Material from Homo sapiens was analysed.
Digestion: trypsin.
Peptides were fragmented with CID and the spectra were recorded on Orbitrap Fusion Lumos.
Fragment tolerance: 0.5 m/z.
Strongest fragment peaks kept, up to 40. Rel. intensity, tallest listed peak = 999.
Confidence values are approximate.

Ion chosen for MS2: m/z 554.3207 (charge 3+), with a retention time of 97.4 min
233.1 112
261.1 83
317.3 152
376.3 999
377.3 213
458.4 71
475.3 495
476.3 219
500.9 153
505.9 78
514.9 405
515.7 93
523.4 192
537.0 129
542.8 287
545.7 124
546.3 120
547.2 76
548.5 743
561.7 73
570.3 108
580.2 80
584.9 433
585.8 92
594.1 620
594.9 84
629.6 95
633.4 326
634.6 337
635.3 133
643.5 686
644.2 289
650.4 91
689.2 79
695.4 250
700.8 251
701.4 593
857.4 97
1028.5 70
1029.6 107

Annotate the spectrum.
y1 = 376.3; p-H2O+++ = 548.5; b12++ = 643.5; b11++ = 594.1; y11++ = 701.4; y2 = 475.3; b11-H2O++ = 584.9; b9++ = 514.9; b12-H2O++ = 634.6; y4 = 633.4; y8++ = 542.8; y1 iso1 = 377.3; y4++ = 317.3; y3 = 546.3; a2 = 233.1; y10++ = 650.4; b2 = 261.1; b9-H2O++ = 505.9; b9 = 1028.5

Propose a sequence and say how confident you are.
FLTDTSHLLSAVK(tmt) (almost certain)

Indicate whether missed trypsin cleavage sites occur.
No missed cleavages.

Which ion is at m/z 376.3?
The peak at m/z 376.3 is the ion y1, which here means the last residue (K), charge 1+.